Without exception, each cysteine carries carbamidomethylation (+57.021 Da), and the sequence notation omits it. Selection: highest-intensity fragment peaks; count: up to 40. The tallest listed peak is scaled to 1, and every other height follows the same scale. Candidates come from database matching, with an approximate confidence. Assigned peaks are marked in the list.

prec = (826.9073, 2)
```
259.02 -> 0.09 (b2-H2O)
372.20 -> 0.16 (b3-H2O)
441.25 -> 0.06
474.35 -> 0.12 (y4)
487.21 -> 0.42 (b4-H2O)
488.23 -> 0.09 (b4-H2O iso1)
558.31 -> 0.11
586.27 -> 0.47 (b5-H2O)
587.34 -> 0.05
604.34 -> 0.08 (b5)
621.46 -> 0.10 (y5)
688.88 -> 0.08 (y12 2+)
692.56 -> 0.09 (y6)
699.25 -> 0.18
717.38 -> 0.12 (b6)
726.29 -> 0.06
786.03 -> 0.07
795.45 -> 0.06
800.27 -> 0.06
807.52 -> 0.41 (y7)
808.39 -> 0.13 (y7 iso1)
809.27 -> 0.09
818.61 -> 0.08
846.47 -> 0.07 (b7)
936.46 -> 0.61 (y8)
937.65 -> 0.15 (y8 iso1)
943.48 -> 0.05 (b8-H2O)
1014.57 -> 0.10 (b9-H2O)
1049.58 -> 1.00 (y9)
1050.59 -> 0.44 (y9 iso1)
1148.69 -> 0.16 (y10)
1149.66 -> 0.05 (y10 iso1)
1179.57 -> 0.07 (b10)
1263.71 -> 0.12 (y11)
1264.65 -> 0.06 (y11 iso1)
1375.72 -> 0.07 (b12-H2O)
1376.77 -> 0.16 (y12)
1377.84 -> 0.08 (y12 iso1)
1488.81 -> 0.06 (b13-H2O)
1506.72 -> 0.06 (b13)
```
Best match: EM(ox)LDVLEDAFDVLK
Assignment confidence: 0.99
Modified residues: oxidation on M2
Formula: C73H117N15O26S
Bond coverage: 10 of 13
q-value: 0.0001
Order not fixed by the main ion series: E1-M2, D11-L13

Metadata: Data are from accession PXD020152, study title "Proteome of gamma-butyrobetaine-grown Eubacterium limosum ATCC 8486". Taxon: Eubacterium limosum. The sample: strain: ATCC 8486; genome: CP019962.1; material: cells; treatment: gamma-butyrobetaine as growth substrate; dose: 50 mM; medium: defined anaerobic low salt medium. Enzymatic digestion was performed using trypsin. Note that the instrument was Orbitrap Fusion. The fragment scans are low resolution (about ±0.5 m/z).